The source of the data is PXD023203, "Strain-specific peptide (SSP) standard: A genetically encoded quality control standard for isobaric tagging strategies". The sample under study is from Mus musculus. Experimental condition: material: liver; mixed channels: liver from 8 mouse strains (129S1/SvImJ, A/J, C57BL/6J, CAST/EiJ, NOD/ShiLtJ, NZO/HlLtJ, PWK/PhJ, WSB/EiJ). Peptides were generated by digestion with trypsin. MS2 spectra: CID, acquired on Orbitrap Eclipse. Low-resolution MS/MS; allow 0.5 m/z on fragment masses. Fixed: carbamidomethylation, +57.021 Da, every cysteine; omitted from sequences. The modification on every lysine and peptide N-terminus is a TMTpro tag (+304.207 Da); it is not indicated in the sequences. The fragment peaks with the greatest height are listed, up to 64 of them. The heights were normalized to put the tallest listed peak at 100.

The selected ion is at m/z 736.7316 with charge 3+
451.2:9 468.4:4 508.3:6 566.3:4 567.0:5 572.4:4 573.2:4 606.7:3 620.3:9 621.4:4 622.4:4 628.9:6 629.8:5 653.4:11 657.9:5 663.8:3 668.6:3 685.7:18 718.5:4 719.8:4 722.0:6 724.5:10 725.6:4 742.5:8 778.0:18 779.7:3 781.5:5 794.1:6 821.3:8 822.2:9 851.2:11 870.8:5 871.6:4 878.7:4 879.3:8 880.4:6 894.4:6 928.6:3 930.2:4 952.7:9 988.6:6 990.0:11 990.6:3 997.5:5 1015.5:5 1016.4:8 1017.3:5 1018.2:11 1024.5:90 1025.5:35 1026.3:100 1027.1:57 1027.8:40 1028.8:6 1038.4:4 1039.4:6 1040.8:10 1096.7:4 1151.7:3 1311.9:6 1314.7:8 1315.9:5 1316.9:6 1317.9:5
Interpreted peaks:
- y1 +K, 451.2
- y2 +G, 508.3
- y7, 1151.7
- y8 +Y, 1314.7
- y8(2+), 657.9
- b1 +Y, 468.4
- b4 +VTL, 781.5
- b5 +I, 894.4
- b9(2+), 718.5
- b10(2+) +E(+21.98), 794.1
- b11(2+) +N, 851.2
- b12(2+) +G, 879.3
Possible sequences:
  YVTLIYTNYENGK with a sodium ion in place of a proton (+21.982 Da) (unlocalised)	weak, 40%
Precursor neutral mass: 2207.173 Da